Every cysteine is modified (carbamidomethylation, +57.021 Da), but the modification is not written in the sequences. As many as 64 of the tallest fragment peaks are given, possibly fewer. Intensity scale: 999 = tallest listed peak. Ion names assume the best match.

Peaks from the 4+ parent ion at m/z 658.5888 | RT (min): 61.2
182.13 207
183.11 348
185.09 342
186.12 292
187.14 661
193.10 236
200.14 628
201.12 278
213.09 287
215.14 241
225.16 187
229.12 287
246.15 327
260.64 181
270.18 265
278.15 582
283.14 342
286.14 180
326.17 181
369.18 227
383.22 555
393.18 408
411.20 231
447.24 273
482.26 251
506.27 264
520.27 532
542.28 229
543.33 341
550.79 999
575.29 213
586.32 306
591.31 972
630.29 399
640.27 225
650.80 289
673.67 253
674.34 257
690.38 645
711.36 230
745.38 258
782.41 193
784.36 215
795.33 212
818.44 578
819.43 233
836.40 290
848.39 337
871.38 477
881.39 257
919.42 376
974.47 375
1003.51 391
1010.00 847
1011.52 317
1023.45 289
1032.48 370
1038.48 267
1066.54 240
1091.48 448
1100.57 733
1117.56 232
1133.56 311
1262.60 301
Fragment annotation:
ion	m/z
y2 +AR	246.15
y3 +H	383.22
y4 +H	520.27
y4^2	260.64
y5 +A	591.31
y6 +V	690.38
y7 +Q	818.44
y9 +GQ	1003.51
y10 +P	1100.57
y10^2	550.79
y18^2	1010.00
y18^3	673.67
y19^2 +I	1066.54
y19^3	711.36
b3 +LGV	270.18
y10-NH3^2	542.28
b5-H2O	482.26
int NAP	283.14
int GVE	286.14
int PGQQ	411.20
Proposed peptide: LGVETIAVDRYENAPGQQVAHHAR
Confidence: 0.99
Molecular formula: C113H179N37O36 | Intensity explained: 40% | Cleavages seen: 11 of 23 | Protein: Formate-dependent phosphoribosylglycinamide formyltransferase (purT, Q1LMC7)

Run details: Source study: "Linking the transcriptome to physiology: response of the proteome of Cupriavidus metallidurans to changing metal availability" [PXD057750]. The sample analysed here came from Cupriavidus metallidurans CH34. The digestion used trypsin. Precursors were fragmented using HCD; instrument: Orbitrap Exploris 480.